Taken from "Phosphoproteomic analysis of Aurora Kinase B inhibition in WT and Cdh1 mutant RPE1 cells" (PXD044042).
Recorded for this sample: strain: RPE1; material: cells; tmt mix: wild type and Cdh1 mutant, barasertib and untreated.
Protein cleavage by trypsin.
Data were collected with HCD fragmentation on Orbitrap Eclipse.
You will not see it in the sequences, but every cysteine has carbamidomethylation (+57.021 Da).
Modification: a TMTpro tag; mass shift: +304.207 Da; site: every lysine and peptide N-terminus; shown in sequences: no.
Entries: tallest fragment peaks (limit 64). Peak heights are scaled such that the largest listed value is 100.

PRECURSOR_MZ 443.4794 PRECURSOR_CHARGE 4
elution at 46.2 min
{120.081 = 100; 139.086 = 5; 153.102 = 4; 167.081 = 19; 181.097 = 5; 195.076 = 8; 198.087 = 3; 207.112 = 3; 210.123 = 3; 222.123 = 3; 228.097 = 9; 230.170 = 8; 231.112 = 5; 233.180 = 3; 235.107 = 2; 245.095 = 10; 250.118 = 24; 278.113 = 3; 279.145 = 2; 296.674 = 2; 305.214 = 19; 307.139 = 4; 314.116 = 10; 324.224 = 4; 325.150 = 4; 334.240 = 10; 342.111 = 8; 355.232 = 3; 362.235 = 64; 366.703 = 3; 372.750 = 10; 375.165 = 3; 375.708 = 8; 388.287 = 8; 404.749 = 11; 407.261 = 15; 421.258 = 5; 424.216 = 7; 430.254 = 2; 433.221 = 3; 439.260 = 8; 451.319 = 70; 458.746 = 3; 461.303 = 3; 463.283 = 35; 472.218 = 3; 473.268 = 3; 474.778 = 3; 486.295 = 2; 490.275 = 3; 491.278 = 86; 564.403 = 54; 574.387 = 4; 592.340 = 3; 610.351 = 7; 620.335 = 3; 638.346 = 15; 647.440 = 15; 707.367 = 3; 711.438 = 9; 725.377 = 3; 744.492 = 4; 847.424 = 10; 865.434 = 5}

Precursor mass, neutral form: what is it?
Computed: 1769.888 Da. Method: (m/z − 1.00728) × 4.

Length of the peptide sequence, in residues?
10 residues.

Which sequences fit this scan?
- GEFSAS[Phospho]PM[Oxidation]LK [99%]

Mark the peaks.
  451.319 y1 +K
  564.403 y2 +L
  711.438 y3 +M[Oxidation]
  404.749 y4^2+ +P
  362.235 b1 +G
  491.278 b2 +E
  638.346 b3 +F
  725.377 b4 +S
  647.440 y3-CH4SO
  744.492 y4-CH4SO
  372.750 y4-CH4SO^2+
  439.260 y5-H3PO4^2+
  474.778 y6-H3PO4^2+
  473.268 b2-H2O
  620.335 b3-H2O
  707.367 b4-H2O
  865.434 b6-H3PO4
  334.240 a1
  463.283 a2
  610.351 a3
  207.112 internal FS-CO
  235.107 internal FS
  245.095 internal PM[Oxidation]
  120.081 Imm-F
  305.214 cleaved tag

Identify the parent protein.
Serine/arginine repetitive matrix protein 2 (SRRM2, Q9UQ35), residues 1119 to 1128.

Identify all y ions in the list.
y1, y2, y3 and y4.

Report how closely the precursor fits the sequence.
The calculated value is m/z 443.4803, and the resulting error is -2.0 ppm.